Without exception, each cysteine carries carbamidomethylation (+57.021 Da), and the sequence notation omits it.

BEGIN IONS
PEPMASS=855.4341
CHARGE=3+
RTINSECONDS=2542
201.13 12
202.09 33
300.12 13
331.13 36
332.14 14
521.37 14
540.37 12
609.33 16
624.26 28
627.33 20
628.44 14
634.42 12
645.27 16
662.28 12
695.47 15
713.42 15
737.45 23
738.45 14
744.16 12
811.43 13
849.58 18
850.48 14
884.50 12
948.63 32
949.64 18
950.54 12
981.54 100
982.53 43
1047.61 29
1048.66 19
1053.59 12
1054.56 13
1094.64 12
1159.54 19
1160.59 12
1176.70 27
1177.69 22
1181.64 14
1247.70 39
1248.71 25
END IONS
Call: ELGVGDAAISIGGENSLPFLGSEGFK
Estimated probability: 90%
Mods: none
Chemical formula: C114H178N28O39
Monoisotopic mass: 2563.2806 Da
Explained intensity: 35%
Cleavages seen: 8 of 25
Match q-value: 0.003
Observed mass: 2563.280 Da
Stretches of unproven order: E1-G3, V4-A8, I9-N15, G21-K26
Fragment ions:
ion	m/z
b(3)	300.12
y(6)	624.26
b(8)	713.42
y(7)	737.45
y(7) isotope	738.45
parent-H2O+++	849.58
y(8)	884.50
y(9)	981.54
y(9) isotope	982.53
y(10)	1094.64
y(11)	1181.64

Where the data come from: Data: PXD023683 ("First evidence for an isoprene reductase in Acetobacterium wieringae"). Sample details: organism: enrichment culture (Acetobacterium wieringae and Comamonas sp.); material: cells; medium: H2/bicarbonate minimal medium; treatment: isoprene; time: 10 days. The digest was prepared with trypsin. Spectra from Orbitrap Fusion Lumos, fragmentation method HCD. Expect fragment mass errors of up to 0.5 m/z.